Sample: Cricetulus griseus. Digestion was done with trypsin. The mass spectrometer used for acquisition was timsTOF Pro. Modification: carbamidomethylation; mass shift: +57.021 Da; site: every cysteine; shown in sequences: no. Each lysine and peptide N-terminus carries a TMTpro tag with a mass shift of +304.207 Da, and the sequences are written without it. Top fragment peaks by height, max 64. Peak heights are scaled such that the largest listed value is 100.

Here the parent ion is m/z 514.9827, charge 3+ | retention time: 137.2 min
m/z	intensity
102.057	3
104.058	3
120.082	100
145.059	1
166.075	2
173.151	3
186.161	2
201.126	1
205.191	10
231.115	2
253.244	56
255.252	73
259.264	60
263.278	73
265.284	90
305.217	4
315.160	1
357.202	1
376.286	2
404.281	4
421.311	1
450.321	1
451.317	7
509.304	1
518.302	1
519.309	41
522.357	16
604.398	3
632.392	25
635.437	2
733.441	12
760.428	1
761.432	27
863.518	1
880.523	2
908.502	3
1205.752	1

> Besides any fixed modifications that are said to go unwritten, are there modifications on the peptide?
None.

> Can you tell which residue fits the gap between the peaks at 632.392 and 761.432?
The residue matching the gap of 129.040 is glutamate (E), residue mass 129.043.

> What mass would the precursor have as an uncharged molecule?
The expression (m/z − 1.00728) × 3 evaluates to 1541.926 Da.

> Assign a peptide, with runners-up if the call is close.
VDLEFLAK
Estimated confidence: secure, 99%

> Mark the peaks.
  120.082 imm F
  376.286 a1
  404.281 b1
  451.317 y1
  509.304 parent-NH3+++
  519.309 b2
  522.357 y2
  604.398 a3
  632.392 b3
  635.437 y3
  733.441 a4
  761.432 b4
  908.502 b5

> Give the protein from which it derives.
GPI ethanolamine phosphate transferase 3, catalytic subunit (I79_012144, G3HN14), residues 2035 to 2042; it is shared, with other genes numbering 1.

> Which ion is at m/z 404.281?
The identity of the m/z 404.281 peak is b1: the first residue (V), charge 1+.

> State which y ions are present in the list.
y1, y2 and y3.